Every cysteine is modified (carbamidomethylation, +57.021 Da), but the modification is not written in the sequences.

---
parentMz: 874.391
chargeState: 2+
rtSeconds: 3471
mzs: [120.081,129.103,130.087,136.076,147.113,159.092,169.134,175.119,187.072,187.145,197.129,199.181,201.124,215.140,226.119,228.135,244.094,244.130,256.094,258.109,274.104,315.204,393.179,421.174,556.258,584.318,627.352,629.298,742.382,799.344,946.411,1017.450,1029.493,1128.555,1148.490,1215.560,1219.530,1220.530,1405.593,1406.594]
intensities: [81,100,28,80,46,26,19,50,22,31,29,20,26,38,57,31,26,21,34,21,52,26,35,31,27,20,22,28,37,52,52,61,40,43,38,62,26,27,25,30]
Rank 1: VSGVGEAMAFGADYSMR - firm
Modifications: none; Molecular formula: C74H114N20O25S2; Calculated mass: 1746.7705 Da; Intensity explained: 44%; Bond coverage: 9 of 16; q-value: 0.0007
Annotated peaks: 120.081 -> Imm-F, 136.076 -> Imm-Y, 1017.450 -> y(9), 226.119 -> b(3)-H2O, 946.411 -> y(8), 799.344 -> y(7), 175.119 -> y(1), 1148.490 -> y(10), 1406.594 -> y(13)+i, 556.258 -> y(4), 1220.530 -> y(11)+i, 244.094 -> int GAD, 1219.530 -> y(11), 1405.593 -> y(13), 244.130 -> b(3), 258.109 -> int GEA

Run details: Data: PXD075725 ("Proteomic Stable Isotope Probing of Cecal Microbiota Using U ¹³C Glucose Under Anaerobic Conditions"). Proteomic stable isotope probing was used to identify active members of mouse cecal microbiota that assimilate carbon from glucose. Cecal microbiota were incubated anaerobically in deoxygenated M9 medium with 100% U-13C glucose, and proteins were analysed by metaproteomics to measure 13C incorporation. The sample: organism: mouse cecal microbiota; treatment: 100% U-13C glucose labelling; medium: deoxygenated M9 medium with 0.3 g/L sodium thioglycolate; setting: anaerobic incubation. Proteins were cut into peptides with trypsin. For these measurements the instrument was Orbitrap Fusion Lumos and fragmentation was done by HCD.